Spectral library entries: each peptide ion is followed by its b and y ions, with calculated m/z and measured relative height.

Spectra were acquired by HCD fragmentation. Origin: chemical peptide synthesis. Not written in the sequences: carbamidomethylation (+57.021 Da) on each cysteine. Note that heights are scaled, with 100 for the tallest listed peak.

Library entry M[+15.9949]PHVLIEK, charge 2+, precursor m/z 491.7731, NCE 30
369.7291 : 100% <y6 2+>
147.1128 : 41% <y1>
738.4509 : 29% <y6>
245.0954 : 15% <b2>
502.3235 : 15% <y4>
276.1554 : 13% <y2>
418.2554 : 12% <y7 2+>
601.3920 : 12% <y5>
707.3909 : 9% <b6>
835.5036 : 8% <y7>
836.4335 : 8% <b7>
481.2228 : 7% <b4>
389.2395 : 6% <y3>
382.1544 : 5% <b3>

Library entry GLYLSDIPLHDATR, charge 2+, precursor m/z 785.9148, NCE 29
809.4265 : 100% <y7>
334.1761 : 45% <b3>
1124.5695 : 39% <y10>
922.5105 : 18% <y8>
1037.5375 : 15% <y9>
1237.6536 : 11% <y11>
619.3304 : 10% <y11 2+>
649.3192 : 10% <b6>
700.8621 : 10% <y12 2+>
347.2037 : 9% <y3>
447.2602 : 9% <b4>
405.2169 : 7% <y7 2+>
462.2307 : 7% <y4>
562.7884 : 7% <y10 2+>
599.2896 : 7% <y5>
762.4033 : 5% <b7>
461.7589 : 4% <y8 2+>
534.2922 : 4% <b5>
171.1128 : 3% <b2>
175.1190 : 3% <y1>
712.3737 : 3% <y6>
1400.7168 : 2% <y12>
276.1666 : 1% <y2>

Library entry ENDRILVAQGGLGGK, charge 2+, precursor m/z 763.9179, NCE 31
261.1557 : 100% <y3>
840.4574 : 76% <b7>
687.3784 : 73% <y8>
488.2827 : 63% <y6>
1153.5961 : 60% <b11>
1039.5531 : 49% <b9>
204.1343 : 44% <y2>
911.4945 : 44% <b8>
1266.6801 : 42% <b12>
699.3966 : 34% <y14 2+>
584.8617 : 32% <y12 2+>
741.3890 : 29% <b6>
786.4468 : 28% <y9>
147.1128 : 27% <y1>
374.2398 : 25% <y4>
431.2613 : 25% <y5>
1323.7015 : 25% <b13>
899.5309 : 22% <y10>
1380.7230 : 21% <b14>
515.2208 : 18% <b4>
616.3413 : 17% <y7>
1012.6149 : 16% <y11>
1096.5746 : 16% <b10>
628.3049 : 6% <b5>
577.3016 : 5% <b11 2+>
642.3751 : 5% <y13 2+>
548.7909 : 4% <b10 2+>
690.8651 : 4% <b14 2+>
456.2509 : 3% <b8 2+>

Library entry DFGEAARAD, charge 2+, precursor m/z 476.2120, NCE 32
689.3213 : 100% <y7>
503.2572 : 41% <y5>
632.2998 : 14% <y6>
263.1026 : 13% <b2>
432.2201 : 12% <y4>
320.1241 : 7% <b3>
134.0448 : 5% <y1>
361.1830 : 3% <y3>

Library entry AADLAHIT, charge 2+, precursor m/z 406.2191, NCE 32
143.0815 : 100% <b2>
669.3566 : 81% <y6>
370.2085 : 65% <y3>
258.1085 : 48% <b3>
441.2456 : 43% <y4>
740.3937 : 28% <y7>
554.3297 : 26% <y5>
120.0655 : 13% <y1>
579.2885 : 10% <b6>
233.1496 : 7% <y2>

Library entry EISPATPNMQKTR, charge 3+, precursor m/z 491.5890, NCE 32
437.7318 : 100% <y7 2+>
874.4564 : 82% <y7>
488.2556 : 54% <y8 2+>
572.3006 : 42% <y10 2+>
523.7742 : 26% <y9 2+>
615.8166 : 24% <y11 2+>
975.5040 : 14% <y8>
243.1339 : 13% <b2>
404.2616 : 13% <y3>
532.3202 : 12% <y4>
663.3607 : 11% <y5>
1046.5411 : 11% <y9>
777.4036 : 10% <y6>
175.1190 : 8% <y1>
276.1666 : 8% <y2>
389.2054 : 7% <y6 2+>
332.1840 : 3% <y5 2+>
330.1660 : 2% <b3>
599.3002 : 2% <b11 2+>

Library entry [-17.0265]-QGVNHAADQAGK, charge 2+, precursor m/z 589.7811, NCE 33
660.3311 : 100% <y7>
204.1343 : 92% <y2>
519.2310 : 80% <b5>
776.3322 : 75% <b8>
399.1987 : 56% <y8 2+>
904.3907 : 53% <b9>
661.3052 : 52% <b7>
147.1128 : 51% <y1>
275.1714 : 49% <y3>
403.2299 : 43% <y4>
975.4279 : 36% <b10>
797.3900 : 31% <y8>
456.2201 : 27% <y9 2+>
518.2569 : 25% <y5>
1032.4493 : 21% <b11>
382.1721 : 7% <b4>
388.6697 : 7% <b8 2+>
452.6990 : 7% <b9 2+>
268.1292 : 6% <b3>
505.7543 : 6% <y10 2+>
911.4330 : 5% <y9>
331.1562 : 2% <b7 2+>

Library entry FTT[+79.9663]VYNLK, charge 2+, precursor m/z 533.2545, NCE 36
537.3031 : 100% <y4>
636.3715 : 49% <y5>
374.2398 : 45% <y3>
147.1128 : 41% <y1>
260.1969 : 29% <y2>
249.1234 : 21% <b2>
430.1374 : 8% <b3>
318.6894 : 4% <y5 2+>

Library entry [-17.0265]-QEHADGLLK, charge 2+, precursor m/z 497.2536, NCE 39
621.2263 : 100% <b6>
378.1408 : 58% <b3>
147.1128 : 54% <y1>
564.2049 : 32% <b5>
449.1779 : 22% <b4>
260.1969 : 21% <y2>
734.3104 : 17% <b7>
616.3665 : 12% <y6>
377.2163 : 11% <y7 2+>
430.3024 : 8% <y4>
545.3293 : 6% <y5>
241.0819 : 2% <b2>
311.1168 : 2% <b6 2+>
282.6061 : 1% <b5 2+>
373.2809 : 1% <y3>
753.4254 : 1% <y7>
847.3945 : 1% <b8>

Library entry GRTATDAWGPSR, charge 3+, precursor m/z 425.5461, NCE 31
416.2252 : 100% <y4>
602.2892 : 96% <b6>
673.3264 : 51% <b7>
359.2037 : 32% <y3>
175.1190 : 12% <y1>
180.1055 : 7% <y3 2+>
262.1510 : 7% <y2>
208.6162 : 4% <y4 2+>
386.2146 : 4% <b4>
301.6559 : 3% <y5 2+>
430.2065 : 3% <b8 2+>
487.2623 : 3% <b5>
788.3686 : 3% <y7>
859.4057 : 3% <b8>
158.0924 : 2% <b3 2+>
458.7172 : 2% <b9 2+>
214.1299 : 1% <b2>
315.1775 : 1% <b3>
916.4272 : 1% <b9>

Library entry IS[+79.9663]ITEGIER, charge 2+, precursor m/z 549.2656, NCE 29
704.3574 : 100% <y6>
474.2671 : 49% <y4>
603.3097 : 48% <y5>
817.4414 : 34% <y7>
984.4398 : 22% <y8>
175.1190 : 13% <y1>
281.0897 : 13% <b2>
304.1616 : 8% <y2>
352.6823 : 7% <y6 2+>
417.2456 : 4% <y3>
394.1738 : 2% <b3>

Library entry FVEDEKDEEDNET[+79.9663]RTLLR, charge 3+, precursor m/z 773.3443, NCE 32
247.1441 : 100% <b2>
1036.4445 : 54% <y16 2+>
914.4097 : 53% <y14 2+>
175.1190 : 42% <y1>
785.8409 : 31% <y12 2+>
971.9231 : 31% <y15 2+>
541.7714 : 29% <y8 2+>
849.8884 : 28% <y13 2+>
329.7216 : 21% <y5 2+>
728.3274 : 21% <y11 2+>
376.1867 : 18% <b3>
491.2137 : 13% <b4>

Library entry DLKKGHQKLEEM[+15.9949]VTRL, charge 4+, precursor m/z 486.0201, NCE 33
389.2507 : 100% <y3>
488.3191 : 80% <y4>
571.6541 : 43% <y14 3+>
132.1019 : 26% <y1>
340.1979 : 15% <b6 2+>
485.2538 : 14% <b12 3+>
653.8593 : 14% <b11 2+>
229.1183 : 12% <b2>
528.9557 : 12% <y13 3+>
589.3380 : 12% <b10 2+>
288.2030 : 11% <y2>
436.2420 : 11% <b11 3+>
635.3545 : 11% <y5>
318.1809 : 8% <y5 2+>
393.2278 : 7% <b10 3+>
404.2272 : 7% <b7 2+>
467.2502 : 7% <y11 3+>
468.2747 : 7% <b8 2+>
567.8130 : 7% <y9 2+>
609.3488 : 7% <y15 3+>
727.3770 : 7% <b12 2+>
524.8167 : 5% <b9 2+>
728.8824 : 5% <y12 2+>
244.6632 : 4% <y4 2+>
631.8423 : 4% <y10 2+>
679.3886 : 4% <b6>
764.3971 : 4% <y6>
792.9299 : 4% <y13 2+>
350.2136 : 3% <b9 3+>
421.5640 : 3% <y10 3+>
893.4397 : 3% <y7>